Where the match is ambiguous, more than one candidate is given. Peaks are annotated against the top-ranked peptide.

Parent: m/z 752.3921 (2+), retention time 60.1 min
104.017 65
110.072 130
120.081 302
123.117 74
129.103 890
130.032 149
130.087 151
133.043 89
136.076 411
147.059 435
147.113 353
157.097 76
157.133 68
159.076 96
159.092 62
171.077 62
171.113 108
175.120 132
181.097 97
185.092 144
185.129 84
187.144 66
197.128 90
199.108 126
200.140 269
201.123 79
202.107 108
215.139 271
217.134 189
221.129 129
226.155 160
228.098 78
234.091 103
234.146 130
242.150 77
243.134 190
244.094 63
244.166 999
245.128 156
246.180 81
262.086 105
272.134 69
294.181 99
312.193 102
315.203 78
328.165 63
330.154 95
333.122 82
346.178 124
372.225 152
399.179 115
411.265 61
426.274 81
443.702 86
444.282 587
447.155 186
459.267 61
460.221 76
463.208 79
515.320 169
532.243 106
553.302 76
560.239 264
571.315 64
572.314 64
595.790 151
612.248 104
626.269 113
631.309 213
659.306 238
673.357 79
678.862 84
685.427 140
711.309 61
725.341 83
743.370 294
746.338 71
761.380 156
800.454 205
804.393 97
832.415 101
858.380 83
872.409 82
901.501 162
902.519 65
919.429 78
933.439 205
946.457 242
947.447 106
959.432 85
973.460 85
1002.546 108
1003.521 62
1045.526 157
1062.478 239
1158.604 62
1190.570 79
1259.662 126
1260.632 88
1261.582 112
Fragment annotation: 147.113 is y1 +K, 234.146 is y2 +S, 761.380 is y7, 832.415 is y8 +A, 946.457 is y9 +N, 1045.526 is y10 +V, 1158.604 is y11 +L, 1259.662 is y12 +T, 678.862 is y13²⁺ +P, 245.128 is b2 +FP, 346.178 is b3 +T, 459.267 is b4 +L, 129.103 is y1-H2O, 130.087 is y1-NH3, 571.315 is y5-H2O, 572.314 is y5-NH3, 743.370 is y7-H2O, 328.165 is b3-H2O, 217.134 is a2, 120.081 is F immonium
Peptide call: FPTLVNAGDNLQSK [0.99]
Chemical formula: C66H106N18O22
Calculated monoisotopic mass: 1502.7729 Da
Matched intensity: 25%
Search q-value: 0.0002
Species: Ectocarpus siliculosus

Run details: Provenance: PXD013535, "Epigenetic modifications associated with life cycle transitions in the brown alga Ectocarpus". The sample was taken from Ectocarpus siliculosus. The sample: strain: Ec32; material: histones from isolated nuclei; extract: acid-extracted histones, SDS-PAGE gel band, protease digest. The protease here was trypsin. Recorded with HCD fragmentation (instrument: Q Exactive HF-X).